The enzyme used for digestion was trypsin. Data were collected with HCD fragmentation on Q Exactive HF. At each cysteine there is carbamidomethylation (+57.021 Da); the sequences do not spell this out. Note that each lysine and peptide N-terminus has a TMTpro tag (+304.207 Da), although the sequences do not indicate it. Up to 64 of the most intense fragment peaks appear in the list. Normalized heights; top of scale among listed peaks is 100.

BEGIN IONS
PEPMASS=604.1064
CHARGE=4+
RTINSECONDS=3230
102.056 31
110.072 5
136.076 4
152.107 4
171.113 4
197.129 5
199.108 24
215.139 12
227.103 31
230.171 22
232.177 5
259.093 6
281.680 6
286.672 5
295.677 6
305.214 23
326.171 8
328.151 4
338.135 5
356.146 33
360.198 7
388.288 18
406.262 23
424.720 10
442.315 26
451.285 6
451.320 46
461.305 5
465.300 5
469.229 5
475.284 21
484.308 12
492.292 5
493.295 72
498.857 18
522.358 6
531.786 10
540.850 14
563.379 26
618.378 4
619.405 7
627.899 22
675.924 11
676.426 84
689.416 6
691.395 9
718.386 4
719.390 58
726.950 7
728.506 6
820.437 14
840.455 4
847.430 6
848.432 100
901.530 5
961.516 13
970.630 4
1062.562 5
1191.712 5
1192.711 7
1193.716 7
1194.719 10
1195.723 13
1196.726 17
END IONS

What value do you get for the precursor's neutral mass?
Taking the proton mass 1.00728 off the m/z and then multiplying by 4 gives 2412.396 Da.

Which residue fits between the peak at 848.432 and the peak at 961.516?
The gap is 113.084, which matches leucine or isoleucine (L/I), residue mass 113.084.

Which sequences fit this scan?
TSPEELTPEEIKK, very high, 99%

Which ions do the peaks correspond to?
451.320 → y1
442.315 → y2++
498.857 → y3++
563.379 → y4++
627.899 → y5++
676.426 → y6++
451.285 → y6+++
726.950 → y7++
406.262 → b1
493.295 → b2
719.390 → b4
848.432 → b5
961.516 → b6
1062.562 → b7
475.284 → b2-H2O
465.300 → a2
691.395 → a4
820.437 → a5
171.113 → int TP-CO
197.129 → int LT-H2O
199.108 → int TP
215.139 → int LT
227.103 → int PE
259.093 → int EE
328.151 → int TPE
338.135 → int PEE-H2O
356.146 → int PEE
469.229 → int PEEL
901.530 → int PEEIK
102.056 → Imm-E
305.214 → intact tag

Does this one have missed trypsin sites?
The missed-cleavage count is 1, with no cut after K12.

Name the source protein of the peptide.
Formate--tetrahydrofolate ligase (THFS, Q9SPK5), residues 204 to 216; number of other genes with the same peptide: 2.